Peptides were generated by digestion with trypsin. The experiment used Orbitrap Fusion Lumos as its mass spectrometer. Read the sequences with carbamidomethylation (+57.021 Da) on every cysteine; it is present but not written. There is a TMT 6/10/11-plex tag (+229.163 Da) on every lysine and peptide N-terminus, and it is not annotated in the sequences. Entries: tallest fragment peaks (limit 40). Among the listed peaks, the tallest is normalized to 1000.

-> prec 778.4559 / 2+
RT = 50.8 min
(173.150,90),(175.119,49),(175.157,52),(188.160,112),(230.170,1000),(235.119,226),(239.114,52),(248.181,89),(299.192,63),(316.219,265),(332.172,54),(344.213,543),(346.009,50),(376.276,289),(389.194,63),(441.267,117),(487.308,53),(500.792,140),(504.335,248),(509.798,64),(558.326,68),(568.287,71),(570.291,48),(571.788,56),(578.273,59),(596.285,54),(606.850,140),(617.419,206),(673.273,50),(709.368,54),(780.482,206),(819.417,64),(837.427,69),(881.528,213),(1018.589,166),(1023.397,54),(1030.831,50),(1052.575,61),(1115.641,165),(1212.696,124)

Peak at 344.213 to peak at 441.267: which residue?
The spacing comes out at 97.054. That corresponds to proline (P), residue mass 97.053.

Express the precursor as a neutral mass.
The m/z less the proton mass (1.00728), all multiplied by 2, is 1554.897 Da.

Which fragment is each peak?
intact tag = 230.170, PH internal = 235.119, HT internal = 239.114, a1 = 316.219, PPH internal = 332.172, b1 = 344.213, y1 = 376.276, b2 = 441.267, y2-NH3 = 487.308, y6-H2O(2+) = 500.792, y2 = 504.335, y6(2+) = 509.798, y7(2+) = 558.326, PPHTY internal = 596.285, y8(2+) = 606.850, y3 = 617.419, PPHTYI internal = 709.368, y4 = 780.482, y5 = 881.528, y6 = 1018.589, b7 = 1052.575, y7 = 1115.641, y8 = 1212.696

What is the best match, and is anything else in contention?
NPPHTYIQK
How sure: 99%
Could also be: n/a

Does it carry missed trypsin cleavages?
No missed sites.

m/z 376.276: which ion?
The m/z 376.276 peak is y1, meaning the last residue (K), charge 1+.